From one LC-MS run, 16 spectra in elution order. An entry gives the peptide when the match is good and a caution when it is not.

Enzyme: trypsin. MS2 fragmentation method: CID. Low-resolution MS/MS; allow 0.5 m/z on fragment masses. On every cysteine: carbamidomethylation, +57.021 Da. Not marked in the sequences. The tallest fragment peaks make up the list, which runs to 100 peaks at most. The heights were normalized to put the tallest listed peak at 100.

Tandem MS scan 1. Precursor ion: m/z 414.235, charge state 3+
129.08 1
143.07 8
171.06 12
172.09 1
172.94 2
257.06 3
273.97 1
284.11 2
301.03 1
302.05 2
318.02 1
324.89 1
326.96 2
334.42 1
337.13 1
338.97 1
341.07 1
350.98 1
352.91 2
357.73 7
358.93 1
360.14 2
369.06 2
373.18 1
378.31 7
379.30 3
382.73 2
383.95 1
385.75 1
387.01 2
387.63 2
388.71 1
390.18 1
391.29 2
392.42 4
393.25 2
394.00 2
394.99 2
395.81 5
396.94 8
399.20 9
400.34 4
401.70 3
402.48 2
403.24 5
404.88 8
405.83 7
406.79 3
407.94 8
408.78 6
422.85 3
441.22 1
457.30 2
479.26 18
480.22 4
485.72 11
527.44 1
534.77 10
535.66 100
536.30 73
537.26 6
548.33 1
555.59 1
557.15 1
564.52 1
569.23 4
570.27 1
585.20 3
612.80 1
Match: AVLDKDLVDPR, moderate
Fragment matches: a2 = 143.07, b2 = 171.06, b7++ = 378.31, b4 = 399.20, y8++ = 479.26, b9++ = 485.72, y9++ = 535.66

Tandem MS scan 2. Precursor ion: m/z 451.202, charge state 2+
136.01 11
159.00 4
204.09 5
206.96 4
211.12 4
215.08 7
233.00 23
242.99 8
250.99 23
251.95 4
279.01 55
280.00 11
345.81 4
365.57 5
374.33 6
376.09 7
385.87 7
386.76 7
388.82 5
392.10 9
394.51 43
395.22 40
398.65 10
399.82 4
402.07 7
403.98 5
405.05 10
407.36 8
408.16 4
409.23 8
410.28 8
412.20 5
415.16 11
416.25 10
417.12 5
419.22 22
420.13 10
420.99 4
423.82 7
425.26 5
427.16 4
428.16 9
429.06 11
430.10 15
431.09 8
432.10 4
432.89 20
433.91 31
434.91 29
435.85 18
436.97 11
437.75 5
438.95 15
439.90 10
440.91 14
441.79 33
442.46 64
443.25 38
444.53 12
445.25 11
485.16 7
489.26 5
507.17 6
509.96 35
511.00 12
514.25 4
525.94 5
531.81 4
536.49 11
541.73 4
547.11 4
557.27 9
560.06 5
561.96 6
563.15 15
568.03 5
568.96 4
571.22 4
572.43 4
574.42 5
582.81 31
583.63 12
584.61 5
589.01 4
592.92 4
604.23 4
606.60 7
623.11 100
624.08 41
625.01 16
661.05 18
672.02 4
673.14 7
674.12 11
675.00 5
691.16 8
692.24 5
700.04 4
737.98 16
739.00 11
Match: YDIDM(+15.99)TK, very low
Fragment matches: a2 = 250.99, b2 = 279.01, b3 = 392.10, y3 = 395.22, parent-H2O++ = 442.46, b4 = 507.17, y4 = 509.96, y4 isotope = 511.00, y5 = 623.11, y5 isotope = 624.08, y6 = 737.98

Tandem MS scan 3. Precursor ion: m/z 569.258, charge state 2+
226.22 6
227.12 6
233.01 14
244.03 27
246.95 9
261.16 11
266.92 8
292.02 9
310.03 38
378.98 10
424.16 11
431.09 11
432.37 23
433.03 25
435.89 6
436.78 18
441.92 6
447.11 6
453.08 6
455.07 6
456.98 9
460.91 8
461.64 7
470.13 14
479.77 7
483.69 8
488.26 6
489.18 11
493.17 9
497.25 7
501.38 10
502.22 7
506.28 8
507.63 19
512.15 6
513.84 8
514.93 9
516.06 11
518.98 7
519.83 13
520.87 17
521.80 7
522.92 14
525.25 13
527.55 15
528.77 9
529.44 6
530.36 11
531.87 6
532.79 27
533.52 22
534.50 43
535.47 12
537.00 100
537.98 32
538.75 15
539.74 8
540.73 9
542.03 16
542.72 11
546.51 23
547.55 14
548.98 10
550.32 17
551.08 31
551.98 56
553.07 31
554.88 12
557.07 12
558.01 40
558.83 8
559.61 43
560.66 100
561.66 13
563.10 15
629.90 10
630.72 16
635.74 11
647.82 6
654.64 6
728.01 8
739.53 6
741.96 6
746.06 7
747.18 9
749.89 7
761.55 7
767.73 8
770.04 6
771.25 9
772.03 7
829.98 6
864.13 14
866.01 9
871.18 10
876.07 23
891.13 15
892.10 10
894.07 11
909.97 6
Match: not identified

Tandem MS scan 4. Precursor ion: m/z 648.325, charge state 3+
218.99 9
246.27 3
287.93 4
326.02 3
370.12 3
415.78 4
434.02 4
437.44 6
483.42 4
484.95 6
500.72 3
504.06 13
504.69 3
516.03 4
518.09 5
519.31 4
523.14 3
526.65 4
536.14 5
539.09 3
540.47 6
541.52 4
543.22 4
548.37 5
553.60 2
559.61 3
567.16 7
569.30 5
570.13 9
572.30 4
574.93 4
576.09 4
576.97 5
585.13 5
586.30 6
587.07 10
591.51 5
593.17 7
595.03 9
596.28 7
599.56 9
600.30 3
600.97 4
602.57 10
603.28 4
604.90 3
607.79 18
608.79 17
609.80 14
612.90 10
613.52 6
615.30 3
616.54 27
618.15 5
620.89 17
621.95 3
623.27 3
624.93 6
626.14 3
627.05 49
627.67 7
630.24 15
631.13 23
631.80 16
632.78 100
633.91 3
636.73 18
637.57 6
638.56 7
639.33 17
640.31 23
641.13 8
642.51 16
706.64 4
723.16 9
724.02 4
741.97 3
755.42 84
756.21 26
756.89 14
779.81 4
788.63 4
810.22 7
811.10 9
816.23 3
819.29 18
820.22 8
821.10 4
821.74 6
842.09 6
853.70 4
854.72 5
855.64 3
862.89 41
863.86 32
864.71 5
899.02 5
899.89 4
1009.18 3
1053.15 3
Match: M(+15.99)ASQPM(+15.99)NNARPPTVQIR, high
Fragment matches: b2 = 218.99, y13+++ = 504.06, y16+++ = 599.56, y5 = 616.54, parent-H2O+++ = 642.51, y13++ = 755.42, y14++ or b15-H2O++ = 819.29, y15++ = 862.89

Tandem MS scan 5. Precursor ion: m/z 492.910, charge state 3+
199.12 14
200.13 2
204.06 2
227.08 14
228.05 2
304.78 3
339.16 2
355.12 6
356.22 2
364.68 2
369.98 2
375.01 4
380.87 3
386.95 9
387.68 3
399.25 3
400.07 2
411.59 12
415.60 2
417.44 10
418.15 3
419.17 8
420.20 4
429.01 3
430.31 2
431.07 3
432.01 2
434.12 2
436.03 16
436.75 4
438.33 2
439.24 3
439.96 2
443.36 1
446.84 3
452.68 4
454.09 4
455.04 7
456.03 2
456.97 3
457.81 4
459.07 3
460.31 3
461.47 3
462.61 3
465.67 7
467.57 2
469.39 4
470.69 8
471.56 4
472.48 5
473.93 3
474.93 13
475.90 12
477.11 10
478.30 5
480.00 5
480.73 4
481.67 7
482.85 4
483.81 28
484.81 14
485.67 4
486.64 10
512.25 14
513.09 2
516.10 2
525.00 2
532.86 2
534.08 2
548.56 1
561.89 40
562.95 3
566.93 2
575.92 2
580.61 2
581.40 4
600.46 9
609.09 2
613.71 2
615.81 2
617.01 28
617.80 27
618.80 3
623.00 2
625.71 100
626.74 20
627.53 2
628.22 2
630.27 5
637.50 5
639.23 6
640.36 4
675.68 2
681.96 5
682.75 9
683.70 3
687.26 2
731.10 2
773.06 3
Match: ILQVADM(+15.99)HYADGK, moderate
Fragment matches: a2 = 199.12, y2 = 204.06, b2 = 227.08, y9++ = 512.25, y10++ = 561.89, y11-H2O++ = 617.01, y11++ = 625.71, y12++ = 682.75

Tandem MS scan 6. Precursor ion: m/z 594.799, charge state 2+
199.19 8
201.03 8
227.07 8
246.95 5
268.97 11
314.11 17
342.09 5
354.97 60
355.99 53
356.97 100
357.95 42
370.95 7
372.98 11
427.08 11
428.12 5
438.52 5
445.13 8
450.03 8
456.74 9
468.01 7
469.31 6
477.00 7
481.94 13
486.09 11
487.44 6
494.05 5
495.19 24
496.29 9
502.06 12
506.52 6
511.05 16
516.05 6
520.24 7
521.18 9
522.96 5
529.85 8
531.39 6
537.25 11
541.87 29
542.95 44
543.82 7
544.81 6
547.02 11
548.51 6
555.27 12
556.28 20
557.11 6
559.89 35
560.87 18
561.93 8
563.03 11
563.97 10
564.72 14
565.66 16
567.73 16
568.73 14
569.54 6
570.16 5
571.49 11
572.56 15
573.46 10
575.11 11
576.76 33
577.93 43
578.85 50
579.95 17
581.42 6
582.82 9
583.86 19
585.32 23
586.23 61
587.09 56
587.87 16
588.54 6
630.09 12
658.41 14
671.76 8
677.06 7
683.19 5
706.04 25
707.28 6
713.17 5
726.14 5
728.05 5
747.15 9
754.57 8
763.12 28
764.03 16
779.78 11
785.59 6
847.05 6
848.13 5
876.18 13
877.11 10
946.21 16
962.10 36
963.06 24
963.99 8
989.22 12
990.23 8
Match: no confident match

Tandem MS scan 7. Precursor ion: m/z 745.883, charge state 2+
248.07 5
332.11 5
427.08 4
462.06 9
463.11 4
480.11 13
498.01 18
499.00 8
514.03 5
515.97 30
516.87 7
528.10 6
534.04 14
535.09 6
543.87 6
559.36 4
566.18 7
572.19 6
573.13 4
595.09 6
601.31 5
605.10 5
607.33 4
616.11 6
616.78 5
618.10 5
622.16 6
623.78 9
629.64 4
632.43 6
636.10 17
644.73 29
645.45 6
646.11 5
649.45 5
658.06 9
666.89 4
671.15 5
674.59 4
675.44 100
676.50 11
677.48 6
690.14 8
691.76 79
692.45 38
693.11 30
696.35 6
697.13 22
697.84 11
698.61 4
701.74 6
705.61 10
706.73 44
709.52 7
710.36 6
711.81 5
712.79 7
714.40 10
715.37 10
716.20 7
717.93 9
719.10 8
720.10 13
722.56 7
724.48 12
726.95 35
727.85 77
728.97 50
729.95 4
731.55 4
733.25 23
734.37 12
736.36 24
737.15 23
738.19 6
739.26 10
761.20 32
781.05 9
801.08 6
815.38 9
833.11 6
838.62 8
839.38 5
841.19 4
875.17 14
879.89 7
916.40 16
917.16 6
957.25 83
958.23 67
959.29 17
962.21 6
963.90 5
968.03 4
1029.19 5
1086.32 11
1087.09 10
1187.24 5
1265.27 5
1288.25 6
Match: TTTTEPVADIDVTK, moderate
Fragment matches: y2 = 248.07, y4 = 462.06, b5-H2O = 515.97, b5-H2O isotope = 516.87, b5 = 534.04, b5 isotope = 535.09, y12++ = 644.73, y6 = 690.14, y7 = 761.20, b9 = 916.40, y9 = 957.25, y10 = 1086.32

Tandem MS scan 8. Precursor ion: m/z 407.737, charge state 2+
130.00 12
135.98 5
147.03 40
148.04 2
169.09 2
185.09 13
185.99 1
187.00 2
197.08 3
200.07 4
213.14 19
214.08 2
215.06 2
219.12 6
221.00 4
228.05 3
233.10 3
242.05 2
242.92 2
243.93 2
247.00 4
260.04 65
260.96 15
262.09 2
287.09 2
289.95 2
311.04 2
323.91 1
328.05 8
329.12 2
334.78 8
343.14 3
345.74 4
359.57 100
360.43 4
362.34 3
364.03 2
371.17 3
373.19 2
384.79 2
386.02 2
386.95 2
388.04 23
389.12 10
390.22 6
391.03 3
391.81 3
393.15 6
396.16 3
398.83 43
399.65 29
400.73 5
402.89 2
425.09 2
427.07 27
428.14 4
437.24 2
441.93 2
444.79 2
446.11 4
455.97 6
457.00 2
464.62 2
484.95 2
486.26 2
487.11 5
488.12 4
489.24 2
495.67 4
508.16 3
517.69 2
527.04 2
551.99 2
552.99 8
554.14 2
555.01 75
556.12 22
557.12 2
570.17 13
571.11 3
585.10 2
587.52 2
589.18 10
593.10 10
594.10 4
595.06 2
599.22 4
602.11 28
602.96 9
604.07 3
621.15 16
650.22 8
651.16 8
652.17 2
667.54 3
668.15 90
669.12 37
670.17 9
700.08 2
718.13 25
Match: VIDVQIQ, moderate
Fragment matches: y1-NH3 = 130.00, y1 = 147.03, a2 = 185.09, b2 = 213.14, y2 = 260.04, b3 = 328.05, y3 = 388.04, parent-H2O++ = 398.83, b4 = 427.07, b4 isotope = 428.14, y4 = 487.11, b5 = 555.01, b5 isotope = 556.12, y5 = 602.11, y5 isotope = 602.96, b6-H2O = 650.22, b6-NH3 = 651.16, b6-NH3 isotope = 652.17, b6 = 668.15, b6 isotope = 669.12

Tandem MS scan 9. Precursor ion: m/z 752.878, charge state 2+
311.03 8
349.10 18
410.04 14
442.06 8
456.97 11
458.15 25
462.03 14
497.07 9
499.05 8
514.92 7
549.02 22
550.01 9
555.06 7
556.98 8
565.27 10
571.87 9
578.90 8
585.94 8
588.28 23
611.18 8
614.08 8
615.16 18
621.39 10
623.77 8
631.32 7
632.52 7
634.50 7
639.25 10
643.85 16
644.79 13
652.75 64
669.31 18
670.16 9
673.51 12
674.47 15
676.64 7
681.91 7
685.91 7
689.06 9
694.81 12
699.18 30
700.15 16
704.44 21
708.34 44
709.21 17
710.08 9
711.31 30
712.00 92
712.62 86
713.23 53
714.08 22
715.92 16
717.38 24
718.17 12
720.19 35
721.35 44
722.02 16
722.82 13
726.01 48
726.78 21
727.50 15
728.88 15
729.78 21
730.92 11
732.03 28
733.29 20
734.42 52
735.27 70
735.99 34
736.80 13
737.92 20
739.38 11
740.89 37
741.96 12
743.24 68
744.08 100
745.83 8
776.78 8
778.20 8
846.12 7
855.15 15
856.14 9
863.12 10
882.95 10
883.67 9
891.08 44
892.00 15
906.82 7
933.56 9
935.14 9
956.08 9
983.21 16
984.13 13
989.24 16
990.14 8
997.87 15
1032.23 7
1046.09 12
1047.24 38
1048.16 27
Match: SIEQGVNDLSLSDK, moderate
Fragment matches: y3 = 349.10, b4 = 458.15, y4 = 462.03, b5-H2O = 497.07, b5 = 514.92, y5 = 549.02, y5 isotope = 550.01, y11++ = 588.28, b6 = 614.08, y12++ = 652.75, parent-H2O++ = 744.08, y8 = 891.08, y8 isotope = 892.00, y10 = 1047.24, y10 isotope = 1048.16

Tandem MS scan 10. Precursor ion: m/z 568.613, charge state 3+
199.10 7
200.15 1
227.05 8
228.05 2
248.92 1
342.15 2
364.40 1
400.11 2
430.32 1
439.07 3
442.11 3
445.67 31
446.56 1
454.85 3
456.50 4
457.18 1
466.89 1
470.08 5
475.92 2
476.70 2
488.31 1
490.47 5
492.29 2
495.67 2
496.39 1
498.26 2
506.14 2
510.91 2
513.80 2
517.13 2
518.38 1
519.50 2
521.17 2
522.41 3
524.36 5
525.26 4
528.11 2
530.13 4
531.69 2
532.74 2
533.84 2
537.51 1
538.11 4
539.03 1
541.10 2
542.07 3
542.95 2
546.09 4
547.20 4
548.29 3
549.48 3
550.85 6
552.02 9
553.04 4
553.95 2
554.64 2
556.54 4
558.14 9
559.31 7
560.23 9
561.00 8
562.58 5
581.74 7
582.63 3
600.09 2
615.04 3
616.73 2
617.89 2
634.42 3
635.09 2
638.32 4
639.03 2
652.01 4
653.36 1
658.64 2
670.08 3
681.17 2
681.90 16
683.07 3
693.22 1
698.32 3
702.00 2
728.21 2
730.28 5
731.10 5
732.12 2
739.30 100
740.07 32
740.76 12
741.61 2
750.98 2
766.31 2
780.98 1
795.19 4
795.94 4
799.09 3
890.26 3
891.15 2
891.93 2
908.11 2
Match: LIDSLDDHVEFTGSR, high
Fragment matches: b2 = 227.05, b10-H2O++ = 560.23, y11++ = 638.32, y12++ = 681.90, y13++ = 739.30, y14++ = 795.94

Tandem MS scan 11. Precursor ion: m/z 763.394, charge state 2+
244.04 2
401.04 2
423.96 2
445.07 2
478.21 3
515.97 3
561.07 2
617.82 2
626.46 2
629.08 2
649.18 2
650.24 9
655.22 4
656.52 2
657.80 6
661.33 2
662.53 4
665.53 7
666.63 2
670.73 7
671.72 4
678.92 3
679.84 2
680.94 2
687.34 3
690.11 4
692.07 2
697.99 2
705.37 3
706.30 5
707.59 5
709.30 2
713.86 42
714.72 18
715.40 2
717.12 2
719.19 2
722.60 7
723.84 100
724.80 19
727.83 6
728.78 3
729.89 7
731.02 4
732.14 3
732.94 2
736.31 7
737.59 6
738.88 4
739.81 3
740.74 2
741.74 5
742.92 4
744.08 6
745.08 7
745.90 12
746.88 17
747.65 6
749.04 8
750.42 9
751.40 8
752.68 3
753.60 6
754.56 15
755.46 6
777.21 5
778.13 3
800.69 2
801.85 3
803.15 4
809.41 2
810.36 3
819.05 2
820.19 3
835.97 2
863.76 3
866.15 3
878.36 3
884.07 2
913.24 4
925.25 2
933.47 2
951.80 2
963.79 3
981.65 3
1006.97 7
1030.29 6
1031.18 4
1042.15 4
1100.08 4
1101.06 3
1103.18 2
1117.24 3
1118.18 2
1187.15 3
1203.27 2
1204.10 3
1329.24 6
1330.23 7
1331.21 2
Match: VPPDSPLAPQWYR, low
Fragment matches: y12++ = 713.86, y5 = 749.04, b8 = 777.21, y6-NH3 = 803.15, y6 = 820.19, y8 = 1030.29, y8 isotope = 1031.18, y9 = 1117.24, y9 isotope = 1118.18

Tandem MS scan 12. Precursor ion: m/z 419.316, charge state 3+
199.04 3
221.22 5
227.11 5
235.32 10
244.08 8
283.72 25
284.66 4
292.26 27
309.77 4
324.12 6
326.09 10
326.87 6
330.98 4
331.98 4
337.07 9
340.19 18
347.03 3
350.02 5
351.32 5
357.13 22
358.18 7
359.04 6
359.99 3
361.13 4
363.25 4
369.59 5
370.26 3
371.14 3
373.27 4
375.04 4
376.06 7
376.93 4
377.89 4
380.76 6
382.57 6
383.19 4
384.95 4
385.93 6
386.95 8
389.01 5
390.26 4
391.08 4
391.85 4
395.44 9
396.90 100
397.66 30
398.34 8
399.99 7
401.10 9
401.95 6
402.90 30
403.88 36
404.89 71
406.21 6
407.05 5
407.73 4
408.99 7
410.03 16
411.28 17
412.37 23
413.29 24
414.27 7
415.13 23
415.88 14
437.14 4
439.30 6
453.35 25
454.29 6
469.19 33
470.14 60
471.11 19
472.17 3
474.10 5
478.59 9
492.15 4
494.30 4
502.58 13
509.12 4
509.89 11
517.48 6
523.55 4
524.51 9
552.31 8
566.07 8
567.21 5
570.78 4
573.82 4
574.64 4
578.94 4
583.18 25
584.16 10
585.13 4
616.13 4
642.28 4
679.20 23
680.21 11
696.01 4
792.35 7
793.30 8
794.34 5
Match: not identified

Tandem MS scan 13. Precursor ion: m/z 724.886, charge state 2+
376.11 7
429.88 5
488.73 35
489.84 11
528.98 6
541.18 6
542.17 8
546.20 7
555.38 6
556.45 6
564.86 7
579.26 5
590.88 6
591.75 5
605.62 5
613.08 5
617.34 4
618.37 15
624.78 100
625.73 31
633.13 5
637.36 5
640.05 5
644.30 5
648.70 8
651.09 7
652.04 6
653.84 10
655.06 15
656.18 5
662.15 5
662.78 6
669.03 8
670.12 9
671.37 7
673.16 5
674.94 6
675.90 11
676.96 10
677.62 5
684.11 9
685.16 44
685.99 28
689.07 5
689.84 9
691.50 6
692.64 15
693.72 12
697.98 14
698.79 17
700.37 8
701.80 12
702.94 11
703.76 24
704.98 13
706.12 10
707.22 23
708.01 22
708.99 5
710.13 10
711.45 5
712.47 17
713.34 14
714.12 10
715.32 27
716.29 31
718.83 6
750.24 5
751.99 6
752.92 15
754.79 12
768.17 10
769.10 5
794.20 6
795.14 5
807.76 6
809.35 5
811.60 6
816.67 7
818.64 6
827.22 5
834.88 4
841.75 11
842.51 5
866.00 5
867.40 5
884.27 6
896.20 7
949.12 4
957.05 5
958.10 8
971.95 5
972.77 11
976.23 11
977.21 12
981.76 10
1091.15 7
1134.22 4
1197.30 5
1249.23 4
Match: VTPEEVASAAAYLK, very low
Fragment matches: y6-H2O = 618.37, y12++ = 624.78, b6-H2O = 637.36, parent-H2O++ = 716.29

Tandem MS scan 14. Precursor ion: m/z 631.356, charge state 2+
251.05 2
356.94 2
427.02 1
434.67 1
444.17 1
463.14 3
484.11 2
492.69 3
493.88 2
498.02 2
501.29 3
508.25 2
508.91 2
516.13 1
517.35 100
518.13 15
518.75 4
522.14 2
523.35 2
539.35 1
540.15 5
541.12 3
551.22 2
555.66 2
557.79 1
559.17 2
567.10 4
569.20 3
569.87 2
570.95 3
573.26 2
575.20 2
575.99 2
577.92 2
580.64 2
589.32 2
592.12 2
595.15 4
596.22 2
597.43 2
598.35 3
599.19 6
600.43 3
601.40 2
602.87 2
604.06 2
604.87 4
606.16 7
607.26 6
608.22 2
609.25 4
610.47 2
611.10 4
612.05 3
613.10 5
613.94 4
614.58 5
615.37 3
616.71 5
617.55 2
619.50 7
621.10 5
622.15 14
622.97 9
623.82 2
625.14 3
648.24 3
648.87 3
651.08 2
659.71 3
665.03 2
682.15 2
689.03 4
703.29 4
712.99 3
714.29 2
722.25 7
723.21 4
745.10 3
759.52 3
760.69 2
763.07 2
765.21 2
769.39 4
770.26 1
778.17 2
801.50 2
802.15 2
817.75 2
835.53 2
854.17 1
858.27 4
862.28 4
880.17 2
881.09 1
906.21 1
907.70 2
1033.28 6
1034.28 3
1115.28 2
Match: LDPTIYDALIK, moderate
Fragment matches: y9++ = 517.35, b5-H2O = 522.14, b5 = 540.15, parent-H2O++ = 622.15, b6 = 703.29, y6 = 722.25, y6 isotope = 723.21

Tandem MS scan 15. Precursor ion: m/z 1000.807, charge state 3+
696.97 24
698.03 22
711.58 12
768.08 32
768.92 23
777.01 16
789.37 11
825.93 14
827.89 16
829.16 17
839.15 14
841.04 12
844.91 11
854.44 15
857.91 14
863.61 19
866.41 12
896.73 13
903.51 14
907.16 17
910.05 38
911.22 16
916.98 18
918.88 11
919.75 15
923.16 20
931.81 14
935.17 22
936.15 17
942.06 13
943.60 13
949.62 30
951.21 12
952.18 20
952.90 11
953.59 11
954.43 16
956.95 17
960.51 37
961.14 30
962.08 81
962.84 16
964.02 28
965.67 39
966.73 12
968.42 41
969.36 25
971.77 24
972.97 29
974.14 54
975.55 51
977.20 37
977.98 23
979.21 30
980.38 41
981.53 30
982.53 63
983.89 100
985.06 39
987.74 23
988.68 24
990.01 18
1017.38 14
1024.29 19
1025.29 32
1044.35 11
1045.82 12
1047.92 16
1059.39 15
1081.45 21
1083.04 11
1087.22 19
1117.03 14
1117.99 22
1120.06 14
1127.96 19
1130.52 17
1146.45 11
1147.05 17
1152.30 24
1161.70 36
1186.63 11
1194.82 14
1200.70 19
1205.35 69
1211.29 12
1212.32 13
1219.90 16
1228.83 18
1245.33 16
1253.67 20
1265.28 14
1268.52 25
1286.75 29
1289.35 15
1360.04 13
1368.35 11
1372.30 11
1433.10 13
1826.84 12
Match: LSDNDPSVM(+15.99)GAALCPLYDLIAADANSYK, high
Fragment matches: y7 = 768.08, y17++ = 949.62, b18++ = 968.42, b9 = 975.55, b19++ = 1025.29, b20++ = 1081.45, y20++ = 1087.22, b21++ = 1117.03, y23++ = 1228.83, y16 = 1826.84

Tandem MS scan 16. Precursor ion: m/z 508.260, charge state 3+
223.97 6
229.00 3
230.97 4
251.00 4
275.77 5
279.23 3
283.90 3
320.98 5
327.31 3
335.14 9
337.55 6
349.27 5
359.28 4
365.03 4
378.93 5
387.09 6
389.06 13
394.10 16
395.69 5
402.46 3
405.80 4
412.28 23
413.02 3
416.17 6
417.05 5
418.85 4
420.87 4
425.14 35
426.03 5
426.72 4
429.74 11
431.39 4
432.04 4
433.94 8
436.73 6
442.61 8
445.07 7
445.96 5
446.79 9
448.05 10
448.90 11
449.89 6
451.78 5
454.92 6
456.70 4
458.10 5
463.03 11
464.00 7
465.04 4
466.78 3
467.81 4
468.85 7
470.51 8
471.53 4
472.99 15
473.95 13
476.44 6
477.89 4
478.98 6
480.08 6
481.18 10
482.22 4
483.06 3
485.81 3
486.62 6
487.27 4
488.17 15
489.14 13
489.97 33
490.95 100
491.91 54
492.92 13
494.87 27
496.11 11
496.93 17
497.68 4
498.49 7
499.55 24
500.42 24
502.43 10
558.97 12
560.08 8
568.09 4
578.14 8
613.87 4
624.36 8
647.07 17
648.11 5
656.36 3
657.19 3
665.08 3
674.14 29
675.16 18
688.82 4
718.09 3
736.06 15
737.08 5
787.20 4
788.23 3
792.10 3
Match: not identified